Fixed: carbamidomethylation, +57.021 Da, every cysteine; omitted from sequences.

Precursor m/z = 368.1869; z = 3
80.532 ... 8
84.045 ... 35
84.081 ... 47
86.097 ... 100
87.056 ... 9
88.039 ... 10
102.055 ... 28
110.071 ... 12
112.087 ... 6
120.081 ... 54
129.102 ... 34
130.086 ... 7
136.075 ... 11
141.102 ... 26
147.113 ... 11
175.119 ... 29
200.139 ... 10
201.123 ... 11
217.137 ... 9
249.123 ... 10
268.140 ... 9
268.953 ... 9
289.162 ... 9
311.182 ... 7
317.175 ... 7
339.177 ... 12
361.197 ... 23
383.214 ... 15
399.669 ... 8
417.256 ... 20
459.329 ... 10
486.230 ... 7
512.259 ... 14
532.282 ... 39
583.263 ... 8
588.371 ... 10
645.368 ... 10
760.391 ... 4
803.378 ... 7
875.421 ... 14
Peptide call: NIDDIDKNR [near certain, 99%]
Theoretical neutral mass: 1101.5415 Da | Intensity explained: 43% | Protein: TIP120 domain-containing protein (A0A5K4FDT4) | Measured neutral mass: 1101.539 Da
Interpreted peaks: 84.081 is K-NH3 immonium; 86.097 is L/I immonium; 87.056 is a1; 88.039 is D immonium; 112.087 is R-NH3 immonium; 175.119 is y1; 200.139 is a2; 289.162 is y2; 417.256 is y3; 532.282 is y4; 645.368 is y5; 760.391 is y6; 875.421 is y7

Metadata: Sample source (organism): Schistosoma mansoni. Digestion enzyme: trypsin. The mass spectrometer was Q Exactive HF.